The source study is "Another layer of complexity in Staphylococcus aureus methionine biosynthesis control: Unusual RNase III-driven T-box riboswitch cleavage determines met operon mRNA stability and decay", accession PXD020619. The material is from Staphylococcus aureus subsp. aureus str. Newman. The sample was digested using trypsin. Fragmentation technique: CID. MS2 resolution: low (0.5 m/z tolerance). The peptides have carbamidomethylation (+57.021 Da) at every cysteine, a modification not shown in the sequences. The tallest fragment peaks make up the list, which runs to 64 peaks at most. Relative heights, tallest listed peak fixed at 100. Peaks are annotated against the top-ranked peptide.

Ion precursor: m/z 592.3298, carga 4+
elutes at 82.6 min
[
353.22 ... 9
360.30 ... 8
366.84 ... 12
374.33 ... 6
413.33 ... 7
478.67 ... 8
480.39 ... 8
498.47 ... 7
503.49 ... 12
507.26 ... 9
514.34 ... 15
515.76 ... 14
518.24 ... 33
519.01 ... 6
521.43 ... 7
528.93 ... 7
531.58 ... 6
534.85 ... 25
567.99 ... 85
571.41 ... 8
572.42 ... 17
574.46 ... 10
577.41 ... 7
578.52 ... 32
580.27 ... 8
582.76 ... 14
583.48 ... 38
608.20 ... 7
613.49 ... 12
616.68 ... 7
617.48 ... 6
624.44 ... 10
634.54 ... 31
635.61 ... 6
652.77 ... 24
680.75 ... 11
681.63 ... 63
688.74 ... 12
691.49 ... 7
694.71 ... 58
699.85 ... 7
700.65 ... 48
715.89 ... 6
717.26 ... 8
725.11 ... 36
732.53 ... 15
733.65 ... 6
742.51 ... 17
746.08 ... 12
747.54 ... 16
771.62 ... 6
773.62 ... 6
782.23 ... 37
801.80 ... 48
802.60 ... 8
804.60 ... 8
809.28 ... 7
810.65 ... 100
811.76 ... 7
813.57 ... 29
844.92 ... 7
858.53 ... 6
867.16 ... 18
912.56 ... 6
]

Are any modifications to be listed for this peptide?
Yes, specifically a heavy SILAC label on K2 and a heavy SILAC label on R23.

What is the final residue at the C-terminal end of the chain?
Arginine, written R.

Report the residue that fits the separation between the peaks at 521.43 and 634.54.
That is a gap of 113.11, so it matches leucine or isoleucine (L/I) (residue mass 113.08).

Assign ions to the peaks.
y6 at 732.53; y6++ at 366.84; y10++ at 567.99; y11++ +I at 624.44; y13++ +GG at 681.63; y14++ +S at 725.11; y15++ +N at 782.23; y16++ +G at 810.65; y17+++ +I at 578.52; y21+++ at 700.65; y22+++ +K(+8.01) at 746.08; b5 at 521.43; b6 +L at 634.54; b7 +I at 747.54; b8 +G at 804.60; b10++ or b5-H2O at 503.49; y6 isotope at 733.65

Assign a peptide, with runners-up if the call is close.
MK(+8.01)PVGLIGNSGGIVSSEPLSHLR(+10.01) (prob. 99%)

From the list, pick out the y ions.
y6, y10, y11, y13, y14, y15, y16, y17, y21 and y22.

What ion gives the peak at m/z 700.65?
The peak at m/z 700.65 is y21+++: the last 21 residues (PVGLIGNSGGIVSSEPLSHLR), charge 3+.